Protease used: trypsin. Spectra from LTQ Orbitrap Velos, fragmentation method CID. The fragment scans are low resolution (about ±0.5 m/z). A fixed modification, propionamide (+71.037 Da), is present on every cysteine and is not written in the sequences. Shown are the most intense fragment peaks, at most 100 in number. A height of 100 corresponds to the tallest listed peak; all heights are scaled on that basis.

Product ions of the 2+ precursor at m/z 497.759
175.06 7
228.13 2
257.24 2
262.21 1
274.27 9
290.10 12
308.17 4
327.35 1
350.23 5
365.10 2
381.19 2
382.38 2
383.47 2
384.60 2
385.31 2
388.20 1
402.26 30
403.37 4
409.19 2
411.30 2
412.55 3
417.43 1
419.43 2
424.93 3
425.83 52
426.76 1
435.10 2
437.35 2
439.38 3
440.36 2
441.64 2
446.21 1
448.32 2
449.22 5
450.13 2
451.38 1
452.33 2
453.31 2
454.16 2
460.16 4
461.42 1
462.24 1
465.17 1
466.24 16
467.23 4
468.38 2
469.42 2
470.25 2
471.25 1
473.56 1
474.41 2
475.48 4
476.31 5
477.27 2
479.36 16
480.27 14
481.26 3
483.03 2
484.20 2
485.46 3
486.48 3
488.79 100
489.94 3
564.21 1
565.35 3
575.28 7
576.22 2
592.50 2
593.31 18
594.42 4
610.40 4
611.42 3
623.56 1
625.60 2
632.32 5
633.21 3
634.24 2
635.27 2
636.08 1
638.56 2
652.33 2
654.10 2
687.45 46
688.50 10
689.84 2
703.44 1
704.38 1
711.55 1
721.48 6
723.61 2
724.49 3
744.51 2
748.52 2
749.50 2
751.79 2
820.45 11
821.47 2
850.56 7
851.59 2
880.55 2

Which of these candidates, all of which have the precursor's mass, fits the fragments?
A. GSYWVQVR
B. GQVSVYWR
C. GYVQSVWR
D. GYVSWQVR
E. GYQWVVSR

Choice A (GSYWVQVR). Matched fragment ions of the b and y series: 11 for A, 6 for B, 8 for C, 8 for D and 7 for E.

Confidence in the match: firm, 99%
What each peak is: y2-NH3+ at 257.24 | y2+ at 274.27 | b3-H2O+ at 290.10 | b3+ at 308.17 | y3-NH3+ at 385.31 | y3+ at 402.26 | y3+ iso1 at 403.37 | y6++ at 425.83 | a4+ at 466.24 | b4-H2O+ at 476.31 | b4-H2O+ iso1 at 477.27 | precursor-H2O++ at 488.79 | a5+ at 565.35 | b5-H2O+ at 575.28 | b5-H2O+ iso1 at 576.22 | b5+ at 593.31 | b5+ iso1 at 594.42 | y5+ at 687.45 | y5+ iso1 at 688.50 | b6+ at 721.48 | b7+ at 820.45 | b7+ iso1 at 821.47 | y6+ at 850.56 | y6+ iso1 at 851.59